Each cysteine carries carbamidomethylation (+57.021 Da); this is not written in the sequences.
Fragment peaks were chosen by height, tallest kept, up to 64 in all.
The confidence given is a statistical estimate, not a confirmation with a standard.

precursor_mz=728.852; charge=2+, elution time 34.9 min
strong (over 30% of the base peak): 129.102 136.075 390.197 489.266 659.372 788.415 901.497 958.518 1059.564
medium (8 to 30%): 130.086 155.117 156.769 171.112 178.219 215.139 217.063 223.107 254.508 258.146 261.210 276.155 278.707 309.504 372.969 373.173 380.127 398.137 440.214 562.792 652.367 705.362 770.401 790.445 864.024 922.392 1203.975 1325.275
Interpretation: YSM[Oxidation]TGLEGIVNEK 99%
Intensity explained: 72%
Bond coverage: 8 of 12
Fragment assignments:
y1-H2O 129.102
y1-NH3 130.086
imm(Y) 136.075
int. GL 171.112
a2 223.107
y2-H2O 258.146
y2 276.155
y3-NH3 373.173
b3-H2O 380.127
y3 390.197
b3 398.137
y4 489.266
y6 659.372
y7-H2O 770.401
y7 788.415
y8 901.497
y9 958.518
y10 1059.564

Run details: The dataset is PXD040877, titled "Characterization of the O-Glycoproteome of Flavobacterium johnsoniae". Species: Flavobacterium johnsoniae UW101. Sample conditions: strain: UW101; extract: SDS-PAGE gel bands, trypsin digest. The digestion used trypsin. Data acquired on Orbitrap Fusion Lumos.